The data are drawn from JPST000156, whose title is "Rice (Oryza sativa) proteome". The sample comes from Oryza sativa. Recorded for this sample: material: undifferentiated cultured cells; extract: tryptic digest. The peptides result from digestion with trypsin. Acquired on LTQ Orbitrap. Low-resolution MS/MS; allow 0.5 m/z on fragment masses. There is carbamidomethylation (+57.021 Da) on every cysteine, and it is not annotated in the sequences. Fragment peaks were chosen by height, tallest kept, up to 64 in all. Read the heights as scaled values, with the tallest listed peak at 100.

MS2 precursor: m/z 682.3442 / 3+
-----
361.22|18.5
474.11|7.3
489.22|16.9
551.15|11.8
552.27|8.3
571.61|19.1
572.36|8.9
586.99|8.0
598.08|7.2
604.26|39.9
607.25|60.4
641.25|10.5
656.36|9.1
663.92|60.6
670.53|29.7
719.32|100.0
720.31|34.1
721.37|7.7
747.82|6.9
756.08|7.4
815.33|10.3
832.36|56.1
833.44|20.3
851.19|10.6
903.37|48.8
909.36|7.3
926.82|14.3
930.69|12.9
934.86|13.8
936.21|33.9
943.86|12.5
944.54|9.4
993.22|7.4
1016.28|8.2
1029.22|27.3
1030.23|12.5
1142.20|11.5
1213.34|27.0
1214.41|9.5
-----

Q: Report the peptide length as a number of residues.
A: Number of residues: 18.

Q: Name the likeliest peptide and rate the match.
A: SASVELVDEVIALDDQWR
Conf.: 0.99

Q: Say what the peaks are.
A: 361.22 -> y2 | 474.11 -> b5 | 489.22 -> y3 | 571.61 -> b11^2 | 598.08 -> b12-H2O^2 | 604.26 -> y4 | 607.25 -> b12^2 | 663.92 -> b13^2 | 719.32 -> y5 | 720.31 -> y5+i | 815.33 -> y6-NH3 | 832.36 -> y6 | 833.44 -> y6+i | 851.19 -> y14^2 | 903.37 -> y7 | 936.21 -> b17^2 | 943.86 -> y16^2

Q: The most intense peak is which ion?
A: m/z 719.32 corresponds to y5, i.e. the last 5 residues (DDQWR), charge 1+.

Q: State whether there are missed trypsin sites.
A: None.